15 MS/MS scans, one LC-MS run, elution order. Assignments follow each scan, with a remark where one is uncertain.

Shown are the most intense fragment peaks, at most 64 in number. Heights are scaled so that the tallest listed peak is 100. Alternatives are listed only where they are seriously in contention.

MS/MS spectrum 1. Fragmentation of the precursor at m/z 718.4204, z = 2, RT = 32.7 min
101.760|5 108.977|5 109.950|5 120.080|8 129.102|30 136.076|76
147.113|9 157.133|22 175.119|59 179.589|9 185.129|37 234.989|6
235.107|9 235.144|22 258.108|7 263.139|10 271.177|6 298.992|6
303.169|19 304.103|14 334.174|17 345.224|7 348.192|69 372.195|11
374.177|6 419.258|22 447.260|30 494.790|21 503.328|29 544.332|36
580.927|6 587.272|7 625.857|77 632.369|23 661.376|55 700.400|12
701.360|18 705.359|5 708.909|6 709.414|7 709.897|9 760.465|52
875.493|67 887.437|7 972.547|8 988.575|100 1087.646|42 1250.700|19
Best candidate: IAYVLDKESLKR as its M+1 isotope
P(correct): 99%
Annotation: 136.076: Y immonium, 157.133: a2, 175.119: y1, 185.129: b2, 235.107: internal AY, 235.144: internal YV-CO, 263.139: internal YV, 334.174: internal AYV, 348.192: b3, 447.260: b4, 494.790: y8 2+, 503.328: y4, 544.332: y9 2+, 625.857: y10 2+, 632.369: y5, 661.376: y11 2+, 708.909: precursor-H2O 2+, 709.414: precursor-NH3 2+, 760.465: y6, 875.493: y7, 988.575: y8, 1087.646: y9, 1250.700: y10

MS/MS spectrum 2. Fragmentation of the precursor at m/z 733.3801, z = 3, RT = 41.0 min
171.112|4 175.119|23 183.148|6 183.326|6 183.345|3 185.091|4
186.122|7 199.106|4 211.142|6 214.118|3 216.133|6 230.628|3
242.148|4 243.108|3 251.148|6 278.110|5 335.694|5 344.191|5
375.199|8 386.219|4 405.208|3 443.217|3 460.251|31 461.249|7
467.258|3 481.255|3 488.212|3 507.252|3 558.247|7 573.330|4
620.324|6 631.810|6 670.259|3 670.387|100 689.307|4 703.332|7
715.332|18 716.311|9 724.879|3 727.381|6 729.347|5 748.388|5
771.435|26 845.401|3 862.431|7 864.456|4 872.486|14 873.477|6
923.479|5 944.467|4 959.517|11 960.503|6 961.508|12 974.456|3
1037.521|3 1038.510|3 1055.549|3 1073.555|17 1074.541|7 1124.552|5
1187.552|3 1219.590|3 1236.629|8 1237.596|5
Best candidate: SKQYLQNVYNSTTPLPTSR as its M+1 isotope
P(correct): 98%
Annotation: 175.119: y1, 183.148: internal PL-CO, 186.122: internal NV-CO, 199.106: b2-NH3, 211.142: internal PL, 214.118: internal NV, 216.133: b2, 230.628: y4 2+, 242.148: internal LQ, 243.108: internal QN, 278.110: internal YN, 335.694: y6 2+, 344.191: b3, 386.219: y7 2+, 405.208: internal QYL, 443.217: y4-NH3, 460.251: y4, 481.255: b8 2+, 507.252: b4, 573.330: y5, 620.324: b5, 670.387: y6, 727.381: precursor-NH3 3+, 748.388: b6, 771.435: y7, 845.401: b7-NH3, 862.431: b7, 872.486: y8, 944.467: b8-NH3, 959.517: y9, 961.508: b8, 1055.549: y18 2+, 1073.555: y10, 1124.552: b9, 1219.590: y11-NH3, 1236.629: y11

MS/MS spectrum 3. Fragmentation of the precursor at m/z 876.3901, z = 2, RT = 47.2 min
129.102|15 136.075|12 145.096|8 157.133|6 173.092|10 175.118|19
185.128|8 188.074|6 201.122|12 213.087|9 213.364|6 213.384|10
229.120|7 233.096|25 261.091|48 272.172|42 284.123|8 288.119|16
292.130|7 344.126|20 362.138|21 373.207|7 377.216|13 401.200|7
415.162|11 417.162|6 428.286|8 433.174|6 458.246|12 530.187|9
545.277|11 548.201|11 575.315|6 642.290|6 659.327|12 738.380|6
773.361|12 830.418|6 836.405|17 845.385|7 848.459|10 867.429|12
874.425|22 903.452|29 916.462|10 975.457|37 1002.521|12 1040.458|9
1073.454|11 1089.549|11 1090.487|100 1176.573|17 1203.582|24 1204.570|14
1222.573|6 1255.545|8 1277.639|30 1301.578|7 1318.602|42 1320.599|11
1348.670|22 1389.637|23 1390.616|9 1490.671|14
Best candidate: METADIDTTNNSWPR as its M+1 isotope
P(correct): 99%
Annotation: 145.096: internal TA-CO, 173.092: internal TA, 175.118: y1, 233.096: a2, 261.091: b2, 272.172: y2, 288.119: internal TAD, 344.126: b3-H2O, 362.138: b3, 401.200: internal TADI, 415.162: b4-H2O, 417.162: internal ETAD, 433.174: b4, 458.246: y3, 530.187: b5-H2O, 545.277: y4, 548.201: b5, 642.290: y5-NH3, 659.327: y5, 773.361: y6, 874.425: y7, 975.457: y8, 1073.454: y9-NH3, 1090.487: y9, 1203.582: y10, 1301.578: y11-NH3, 1318.602: y11, 1389.637: y12, 1490.671: y13

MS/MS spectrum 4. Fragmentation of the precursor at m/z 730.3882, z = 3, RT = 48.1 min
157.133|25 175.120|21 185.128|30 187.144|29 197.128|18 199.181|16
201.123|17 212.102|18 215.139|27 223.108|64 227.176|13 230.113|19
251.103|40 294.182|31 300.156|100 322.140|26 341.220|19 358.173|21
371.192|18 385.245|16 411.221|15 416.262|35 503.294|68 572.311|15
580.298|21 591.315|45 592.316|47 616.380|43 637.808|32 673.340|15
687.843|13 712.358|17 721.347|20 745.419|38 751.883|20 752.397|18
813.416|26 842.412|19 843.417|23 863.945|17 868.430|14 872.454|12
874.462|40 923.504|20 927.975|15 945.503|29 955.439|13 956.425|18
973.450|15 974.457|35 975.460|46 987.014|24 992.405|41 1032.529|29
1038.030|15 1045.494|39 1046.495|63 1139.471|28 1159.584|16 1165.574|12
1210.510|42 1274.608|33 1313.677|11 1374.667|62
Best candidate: ITTQQLKPNMSAEELSGALR as its M+2 isotope
P(correct): 99%
Annotation: 175.120: y1, 187.144: a2, 197.128: b2-H2O, 215.139: b2, 358.173: internal TQQ, 416.262: y4, 503.294: y5, 572.311: b5, 616.380: y6, 687.843: y13 2+, 745.419: y7, 751.883: y14 2+, 863.945: y16-NH3 2+, 872.454: y16 2+, 874.462: y8, 927.975: y17-NH3 2+, 945.503: y9, 987.014: y18 2+, 1032.529: y10, 1313.677: b12, 1374.667: y13

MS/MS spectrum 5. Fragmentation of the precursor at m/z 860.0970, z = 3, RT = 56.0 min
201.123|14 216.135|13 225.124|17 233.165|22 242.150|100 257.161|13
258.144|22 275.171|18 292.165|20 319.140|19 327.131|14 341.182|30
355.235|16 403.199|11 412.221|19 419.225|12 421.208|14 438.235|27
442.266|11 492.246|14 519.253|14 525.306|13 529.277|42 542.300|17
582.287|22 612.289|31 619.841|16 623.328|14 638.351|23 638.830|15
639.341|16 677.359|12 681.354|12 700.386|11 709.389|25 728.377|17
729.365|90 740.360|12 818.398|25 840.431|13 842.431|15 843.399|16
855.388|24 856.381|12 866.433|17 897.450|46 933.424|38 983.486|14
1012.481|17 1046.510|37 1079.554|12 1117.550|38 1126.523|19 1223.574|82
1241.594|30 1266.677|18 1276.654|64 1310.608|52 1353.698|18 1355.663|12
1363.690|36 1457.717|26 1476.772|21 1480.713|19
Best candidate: KYEATFDKLGISPNDGMASLYQK as its M+2 isotope
P(correct): 99%
Annotation: 257.161: y2-H2O, 258.144: y2-NH3, 275.171: y2, 292.165: b2, 327.131: internal PND, 403.199: b3-H2O, 412.221: internal ISPN, 421.208: b3, 438.235: y3, 492.246: b4, 612.289: y11 2+, 638.351: y5, 677.359: b12 2+, 709.389: y6, 740.360: b6, 840.431: y7, 855.388: b7, 897.450: y8, 983.486: b8, 1012.481: y9, 1126.523: y10, 1223.574: y11, 1266.677: b11, 1310.608: y12, 1353.698: b12, 1480.713: y14

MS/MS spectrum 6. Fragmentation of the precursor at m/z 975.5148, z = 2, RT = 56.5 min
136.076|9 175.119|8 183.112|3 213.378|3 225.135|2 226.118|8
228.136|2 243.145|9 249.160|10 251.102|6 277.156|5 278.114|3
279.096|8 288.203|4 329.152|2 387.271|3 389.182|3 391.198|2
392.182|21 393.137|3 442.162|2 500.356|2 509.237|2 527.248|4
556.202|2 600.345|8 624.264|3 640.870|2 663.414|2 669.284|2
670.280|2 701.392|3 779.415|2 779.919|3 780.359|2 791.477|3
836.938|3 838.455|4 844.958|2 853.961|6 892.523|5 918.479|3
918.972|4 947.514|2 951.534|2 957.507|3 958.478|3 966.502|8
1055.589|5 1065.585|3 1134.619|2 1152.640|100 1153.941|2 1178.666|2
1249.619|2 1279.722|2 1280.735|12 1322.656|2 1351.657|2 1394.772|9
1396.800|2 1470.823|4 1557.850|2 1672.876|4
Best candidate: IYDYNKPYTQYLVLR as its M+1 isotope
P(correct): 99%
Annotation: 136.076: Y immonium, 175.119: y1, 243.145: internal NK, 249.160: a2, 251.102: internal YD-CO, 277.156: b2, 278.114: internal YN, 279.096: internal YD, 288.203: y2, 387.271: y3, 392.182: b3, 393.137: internal DYN, 442.162: internal YDY, 500.356: y4, 556.202: internal YDYN, 640.870: y10 2+, 663.414: y5, 669.284: b5, 780.359: b6-NH3, 791.477: y6, 836.938: y13 2+, 892.523: y7, 918.479: y14 2+, 966.502: precursor-NH3 2+, 1055.589: y8, 1134.619: y9-H2O, 1152.640: y9, 1280.735: y10, 1394.772: y11, 1557.850: y12, 1672.876: y13

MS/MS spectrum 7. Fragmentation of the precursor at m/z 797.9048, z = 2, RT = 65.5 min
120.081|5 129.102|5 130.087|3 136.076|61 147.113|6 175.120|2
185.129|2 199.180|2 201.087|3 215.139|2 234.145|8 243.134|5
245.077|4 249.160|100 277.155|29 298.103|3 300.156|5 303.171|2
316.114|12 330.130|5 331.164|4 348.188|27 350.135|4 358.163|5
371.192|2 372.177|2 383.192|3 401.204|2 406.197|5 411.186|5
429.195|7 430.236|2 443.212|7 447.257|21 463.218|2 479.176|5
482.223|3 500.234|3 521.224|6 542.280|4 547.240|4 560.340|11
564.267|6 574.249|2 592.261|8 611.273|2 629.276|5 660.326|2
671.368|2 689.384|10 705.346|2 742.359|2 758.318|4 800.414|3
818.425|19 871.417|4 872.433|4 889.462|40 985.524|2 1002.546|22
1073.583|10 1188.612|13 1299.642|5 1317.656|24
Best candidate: YIEDALAEEIVNSK as its M+1 isotope
P(correct): 99%
Annotation: 129.102: y1-H2O, 130.087: y1-NH3, 136.076: Y immonium, 147.113: y1, 185.129: internal AL, 201.087: internal AE, 215.139: internal IE-CO, 234.145: y2, 243.134: internal IE, 245.077: internal ED, 249.160: a2, 277.155: b2, 298.103: internal EDA-H2O, 300.156: internal DAL, 316.114: internal EDA, 330.130: internal AEE, 331.164: y3-NH3, 348.188: y3, 358.163: internal IED, 371.192: internal DALA, 372.177: internal EEI, 401.204: y7-NH3 2+, 406.197: b3, 429.195: internal IEDA, 443.212: internal LAEE, 447.257: y4, 521.224: b4, 560.340: y5, 564.267: a5, 574.249: b5-H2O, 592.261: b5, 671.368: y6-H2O, 689.384: y6, 705.346: b6, 800.414: y7-H2O, 818.425: y7, 872.433: y8-NH3, 889.462: y8, 985.524: y9-NH3, 1002.546: y9, 1073.583: y10, 1188.612: y11, 1299.642: y12-H2O, 1317.656: y12

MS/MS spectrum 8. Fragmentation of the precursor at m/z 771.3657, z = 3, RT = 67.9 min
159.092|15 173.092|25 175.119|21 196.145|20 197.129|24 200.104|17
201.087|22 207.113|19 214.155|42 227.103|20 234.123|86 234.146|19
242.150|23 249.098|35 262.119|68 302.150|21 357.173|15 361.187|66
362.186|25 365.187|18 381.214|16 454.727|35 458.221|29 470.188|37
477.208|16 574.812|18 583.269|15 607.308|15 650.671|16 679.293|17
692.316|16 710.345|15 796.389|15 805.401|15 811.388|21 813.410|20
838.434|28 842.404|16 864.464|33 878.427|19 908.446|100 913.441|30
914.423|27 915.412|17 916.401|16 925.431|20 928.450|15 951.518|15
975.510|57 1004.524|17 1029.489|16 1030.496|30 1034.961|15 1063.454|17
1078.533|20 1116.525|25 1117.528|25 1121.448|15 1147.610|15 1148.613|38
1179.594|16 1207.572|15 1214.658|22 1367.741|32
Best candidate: QIMSFDDKDISTDYTALMSK as its M+3 isotope
P(correct): 90%
Annotation: 214.155: a2, 234.146: y2, 242.150: b2, 365.187: y3, 796.389: y7-NH3, 813.410: y7, 916.401: b16 2+, 925.431: y16 2+, 928.450: y8, 1029.489: y9, 1030.496: y9 isotope, 1063.454: b9-NH3, 1116.525: y10, 1117.528: y10 isotope

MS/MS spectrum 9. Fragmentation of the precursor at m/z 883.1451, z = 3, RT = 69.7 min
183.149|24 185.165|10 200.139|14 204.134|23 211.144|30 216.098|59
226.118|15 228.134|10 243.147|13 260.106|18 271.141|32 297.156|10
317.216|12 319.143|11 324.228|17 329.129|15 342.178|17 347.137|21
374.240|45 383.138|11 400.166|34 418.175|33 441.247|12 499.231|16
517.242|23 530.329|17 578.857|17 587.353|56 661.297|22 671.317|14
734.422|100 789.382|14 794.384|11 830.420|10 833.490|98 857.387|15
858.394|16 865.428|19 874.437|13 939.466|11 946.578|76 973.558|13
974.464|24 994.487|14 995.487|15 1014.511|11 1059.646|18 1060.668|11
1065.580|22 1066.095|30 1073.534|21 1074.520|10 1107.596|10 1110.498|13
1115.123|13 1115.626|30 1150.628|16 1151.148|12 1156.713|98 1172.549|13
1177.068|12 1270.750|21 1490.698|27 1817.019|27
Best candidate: SAGMAVANKPGGTSFNPLLVFGGVGLGK as its M+1 isotope
P(correct): 99%
Annotation: 183.149: internal PL-CO, 204.134: y2, 211.144: internal PL, 216.098: b3, 228.134: internal GLG, 243.147: internal NK, 260.106: internal AGM, 271.141: internal GGVG, 317.216: y3, 319.143: a4, 324.228: internal PLL, 329.129: b4-H2O, 347.137: b4, 374.240: y4, 400.166: b5-H2O, 418.175: b5, 499.231: b6-H2O, 517.242: b6, 530.329: y6, 578.857: y12 2+, 587.353: y7, 734.422: y8, 794.384: b17 2+, 830.420: b9, 833.490: y9, 946.578: y10, 1059.646: y11, 1065.580: y22 2+, 1115.123: y23 2+, 1115.626: y23 2+ isotope, 1150.628: y24 2+, 1156.713: y12, 1270.750: y13, 1490.698: b16, 1817.019: y19

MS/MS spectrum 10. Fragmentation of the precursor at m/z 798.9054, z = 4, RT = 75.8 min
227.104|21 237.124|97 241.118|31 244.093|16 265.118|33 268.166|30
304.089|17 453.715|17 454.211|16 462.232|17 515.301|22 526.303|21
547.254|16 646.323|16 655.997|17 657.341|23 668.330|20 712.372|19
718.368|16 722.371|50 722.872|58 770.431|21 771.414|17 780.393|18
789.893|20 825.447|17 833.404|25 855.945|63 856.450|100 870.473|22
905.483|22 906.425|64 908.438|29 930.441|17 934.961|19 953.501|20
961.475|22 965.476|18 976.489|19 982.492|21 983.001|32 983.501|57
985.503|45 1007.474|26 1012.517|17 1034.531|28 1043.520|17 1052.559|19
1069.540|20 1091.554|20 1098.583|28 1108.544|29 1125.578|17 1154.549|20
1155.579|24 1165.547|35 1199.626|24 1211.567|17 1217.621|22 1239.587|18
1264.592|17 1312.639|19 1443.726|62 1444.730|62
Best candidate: TYESIVKGETM[Oxidation]PEPGLPESFNVLMHELK as its M+1 isotope
P(correct): 90%
Annotation: 237.124: a2, 265.118: b2, 268.166: internal PGL, 526.303: y4, 646.323: y17 3+, 657.341: y5, 722.371: y12 2+, 722.872: y12 2+ isotope, 770.431: y6, 855.945: y15 2+, 856.450: y15 2+ isotope, 976.489: y26 3+, 1108.544: b10, 1199.626: y10-H2O, 1211.567: b22 2+, 1217.621: y10, 1443.726: y12, 1444.730: y12 isotope

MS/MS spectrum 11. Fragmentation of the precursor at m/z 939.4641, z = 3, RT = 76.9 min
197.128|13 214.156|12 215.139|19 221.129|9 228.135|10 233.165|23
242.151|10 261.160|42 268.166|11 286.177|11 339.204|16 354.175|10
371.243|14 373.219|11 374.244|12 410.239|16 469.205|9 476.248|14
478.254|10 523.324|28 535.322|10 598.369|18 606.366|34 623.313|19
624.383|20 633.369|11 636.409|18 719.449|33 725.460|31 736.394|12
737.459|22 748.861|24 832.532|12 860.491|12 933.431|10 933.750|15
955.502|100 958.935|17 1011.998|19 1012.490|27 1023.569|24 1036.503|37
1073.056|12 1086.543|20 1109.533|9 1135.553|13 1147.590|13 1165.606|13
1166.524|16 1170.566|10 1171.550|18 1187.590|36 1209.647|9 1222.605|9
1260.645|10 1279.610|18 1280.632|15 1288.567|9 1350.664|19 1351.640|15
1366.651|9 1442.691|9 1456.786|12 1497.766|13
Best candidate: TIAFSASYEGPIEVYTMPMEGGLPVR as its M+1 isotope
P(correct): 90%
Annotation: 197.128: b2-H2O, 215.139: b2, 228.135: internal GGL, 268.166: b3-H2O, 286.177: b3, 371.243: y3, 478.254: y9 2+, 598.369: y6, 955.502: y9, 1086.543: y10, 1170.566: y11-NH3, 1187.590: y11, 1350.664: y12, 1366.651: b13

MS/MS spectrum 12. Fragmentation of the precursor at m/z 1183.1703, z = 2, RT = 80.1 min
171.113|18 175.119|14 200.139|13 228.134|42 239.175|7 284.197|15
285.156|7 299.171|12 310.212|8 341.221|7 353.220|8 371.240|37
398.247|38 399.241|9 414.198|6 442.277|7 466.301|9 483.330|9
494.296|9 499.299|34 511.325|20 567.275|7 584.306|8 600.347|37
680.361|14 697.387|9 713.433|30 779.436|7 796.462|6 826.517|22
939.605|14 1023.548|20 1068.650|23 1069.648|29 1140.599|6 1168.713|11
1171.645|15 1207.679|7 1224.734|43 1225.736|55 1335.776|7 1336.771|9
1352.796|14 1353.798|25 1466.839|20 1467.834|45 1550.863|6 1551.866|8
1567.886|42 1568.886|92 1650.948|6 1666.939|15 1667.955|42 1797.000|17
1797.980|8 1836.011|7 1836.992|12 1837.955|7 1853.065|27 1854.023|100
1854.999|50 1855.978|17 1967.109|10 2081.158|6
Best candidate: AVINIGEVTN[Deamidated]QGVELLLTGAPVR as its M+1 isotope
P(correct): 65%
Not ruled out: AVINIGEVTNQGVELLLTGAPVR as its M+2 isotope - 20%; AVINIGEVTNQ[Deamidated]GVELLLTGAPVR as its M+1 isotope - 5%
Annotation under the best match: 171.113: b2, 175.119: y1, 200.139: internal IN-CO, 228.134: internal IN, 284.197: b3, 285.156: internal NIG, 341.221: internal INI, 371.240: y3, 398.247: b4, 414.198: internal NIGE, 442.277: y4, 483.330: a5, 494.296: b5-NH3, 499.299: y5, 511.325: b5, 600.347: y6, 680.361: b7-NH3, 697.387: b7, 713.433: y7, 779.436: b8-NH3, 796.462: b8, 826.517: y8, 939.605: y9, 1068.650: y10, 1069.648: y10 isotope, 1140.599: b11, 1224.734: y12, 1225.736: y12 isotope, 1335.776: y13-NH3, 1336.771: y13-NH3 isotope, 1352.796: y13, 1353.798: y13 isotope, 1467.834: y14, 1550.863: y15-H2O, 1551.866: y15-NH3, 1568.886: y15, 1667.955: y16, 1797.000: y17, 1836.011: y18-H2O, 1836.992: y18-NH3, 1854.023: y18, 1967.109: y19, 2081.158: y20

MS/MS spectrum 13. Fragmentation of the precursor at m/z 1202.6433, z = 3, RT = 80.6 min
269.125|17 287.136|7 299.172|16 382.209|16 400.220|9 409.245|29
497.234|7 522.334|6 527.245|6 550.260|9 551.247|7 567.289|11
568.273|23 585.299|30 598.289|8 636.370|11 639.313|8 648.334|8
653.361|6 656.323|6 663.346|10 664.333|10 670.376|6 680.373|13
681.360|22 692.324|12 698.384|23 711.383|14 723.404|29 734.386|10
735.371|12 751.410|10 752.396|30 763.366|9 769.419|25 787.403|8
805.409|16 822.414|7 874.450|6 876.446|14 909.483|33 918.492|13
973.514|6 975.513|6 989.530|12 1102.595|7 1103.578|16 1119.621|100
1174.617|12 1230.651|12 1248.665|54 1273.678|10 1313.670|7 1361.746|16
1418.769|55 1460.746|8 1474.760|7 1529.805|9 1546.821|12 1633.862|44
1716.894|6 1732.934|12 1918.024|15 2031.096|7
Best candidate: NATLNAIAPTTSSAFILGQVSQGIEPIWSNIYVK as its M+2 isotope
P(correct): 99%
Annotation: 269.125: b3-H2O, 287.136: b3, 299.172: internal LNA, 382.209: b4-H2O, 400.220: b4, 409.245: y3, 497.234: b5-NH3, 522.334: y4, 567.289: b6-H2O, 568.273: b6-NH3, 585.299: b6, 636.370: y5, 680.373: b7-H2O, 681.360: b7-NH3, 698.384: b7, 711.383: internal PIWSNI, 723.404: y6, 751.410: b8-H2O, 752.396: b8-NH3, 769.419: b8, 909.483: y7, 1102.595: y9-NH3, 1119.621: y9, 1230.651: y10-H2O, 1248.665: y10, 1313.670: b14, 1361.746: y11, 1418.769: y12, 1460.746: b15, 1529.805: y13-NH3, 1546.821: y13, 1633.862: y14, 1732.934: y15, 1918.024: y17, 2031.096: y18

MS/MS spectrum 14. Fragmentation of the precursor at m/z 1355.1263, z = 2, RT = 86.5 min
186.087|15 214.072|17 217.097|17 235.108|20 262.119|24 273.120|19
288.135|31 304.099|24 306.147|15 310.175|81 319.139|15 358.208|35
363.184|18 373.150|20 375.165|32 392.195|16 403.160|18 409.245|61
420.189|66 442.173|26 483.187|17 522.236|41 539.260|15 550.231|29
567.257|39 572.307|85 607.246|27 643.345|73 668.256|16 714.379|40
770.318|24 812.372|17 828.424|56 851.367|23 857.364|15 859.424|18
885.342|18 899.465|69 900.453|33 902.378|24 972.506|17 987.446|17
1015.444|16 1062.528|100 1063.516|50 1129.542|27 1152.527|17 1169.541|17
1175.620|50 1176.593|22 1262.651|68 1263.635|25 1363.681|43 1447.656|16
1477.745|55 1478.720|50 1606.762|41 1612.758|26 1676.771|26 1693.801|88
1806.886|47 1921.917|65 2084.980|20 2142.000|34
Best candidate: FSANFGYDLSENTSLYANAAYVYK as its M+1 isotope
P(correct): 99%
Annotation: 186.087: internal AN, 217.097: b2-H2O, 235.108: b2, 262.119: internal NF, 273.120: internal SAN, 288.135: b3-H2O, 306.147: b3, 310.175: y2, 319.139: internal NFG, 392.195: a4, 403.160: b4-NH3, 409.245: y3, 420.189: b4, 483.187: internal FGYD, 539.260: a5, 550.231: b5-NH3, 567.257: b5, 572.307: y4, 607.246: b6-NH3, 643.345: y5, 714.379: y6, 770.318: b7-NH3, 828.424: y7, 885.342: b8-NH3, 899.465: y8, 902.378: b8, 1015.444: b9, 1062.528: y9, 1175.620: y10, 1262.651: y11, 1363.681: y12, 1477.745: y13, 1606.762: y14, 1676.771: y15-NH3, 1693.801: y15, 1806.886: y16, 1921.917: y17, 2084.980: y18, 2142.000: y19

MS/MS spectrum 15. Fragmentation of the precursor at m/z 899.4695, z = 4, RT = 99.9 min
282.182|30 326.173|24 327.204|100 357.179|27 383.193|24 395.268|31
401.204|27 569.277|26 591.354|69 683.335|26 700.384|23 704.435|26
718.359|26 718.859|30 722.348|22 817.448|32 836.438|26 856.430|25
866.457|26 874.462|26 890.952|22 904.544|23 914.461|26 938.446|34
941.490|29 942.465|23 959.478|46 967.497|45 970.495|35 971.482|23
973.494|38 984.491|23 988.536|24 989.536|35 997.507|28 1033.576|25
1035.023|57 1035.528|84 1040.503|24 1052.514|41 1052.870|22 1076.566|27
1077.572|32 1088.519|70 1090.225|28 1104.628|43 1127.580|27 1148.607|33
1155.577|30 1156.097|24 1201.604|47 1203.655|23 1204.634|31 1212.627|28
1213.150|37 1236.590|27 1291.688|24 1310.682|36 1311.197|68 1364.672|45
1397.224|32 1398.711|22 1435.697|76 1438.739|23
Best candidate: VNILYDPSHFVLQQLDYIAYIDHYHEFIK as its M+1 isotope
P(correct): 75%
Not ruled out: VNILYDPSHFVLQQ[Deamidated]LDYIAYIDHYHEFIK - 10%
Annotation under the best match: 327.204: b3, 357.179: internal QLD, 401.204: y9 3+, 718.359: y11 2+, 718.859: y11 2+ isotope, 836.438: y6, 856.430: y13 2+, 959.478: y23 3+, 970.495: y15 2+, 973.494: y7, 1088.519: y8, 1127.580: y27 3+, 1201.604: y9, 1204.634: y19 2+, 1364.672: y10, 1435.697: y11, 1438.739: y23 2+

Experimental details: The sample was sourced from Maribacter sp. MAR_2009_72. The study asks how particle-associated Maribacter strains degrade laminarin without a canonical polysaccharide utilization locus. Maribacter sp. MAR_2009_72 was grown on limiting casamino acids alone or with added laminarin, glucose or galactose, in triplicate cultures, and whole-cell proteomes were compared. The sample: strain: MAR_2009_72 (DSM 29384); material: cells; medium: HaHa_100V with 0.3 g/L casamino acids; treatment: galactose; dose: 2 g/L; time: harvest at OD600 0.25. Protease: trypsin. Which instrument and fragmentation? Q Exactive HF and HCD.